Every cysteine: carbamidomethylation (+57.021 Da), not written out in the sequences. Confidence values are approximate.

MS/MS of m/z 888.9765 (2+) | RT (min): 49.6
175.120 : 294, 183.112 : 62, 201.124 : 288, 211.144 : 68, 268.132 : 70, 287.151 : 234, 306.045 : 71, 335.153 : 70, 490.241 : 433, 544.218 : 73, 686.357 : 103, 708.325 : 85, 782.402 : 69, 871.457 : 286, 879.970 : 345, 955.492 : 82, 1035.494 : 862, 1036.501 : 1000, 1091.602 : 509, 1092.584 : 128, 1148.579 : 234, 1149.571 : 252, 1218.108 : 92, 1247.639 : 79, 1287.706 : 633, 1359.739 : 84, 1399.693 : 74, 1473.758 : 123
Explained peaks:
y13+: 1287.706
y11+: 1091.602
b4+: 490.241
precursor-H2O++: 879.970
y1+: 175.120
internal SI: 201.124
b2-NH3+: 287.151
y15+: 1473.758
b6+: 686.357
b9+: 955.492
b14-NH3+: 1399.693
internal SI-H2O: 183.112
Candidates:
  FRGEPVPATGFSIGVSR 90%
PTMs: none; Formula: C80H125N23O23; Theoretical neutral mass: 1775.9319 Da; Precursor mass error: +3.7 ppm; Intensity explained: 47%; Bond coverage: 5 of 16; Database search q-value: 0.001; From protein: Histidine--tRNA ligase (hisS, Q579Q8); Organism: Brucella abortus

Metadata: Sample origin: Brucella abortus. Experimental condition: strain: 104-M; material: cells. Cleavage enzyme: trypsin. Spectra were acquired on Q Exactive.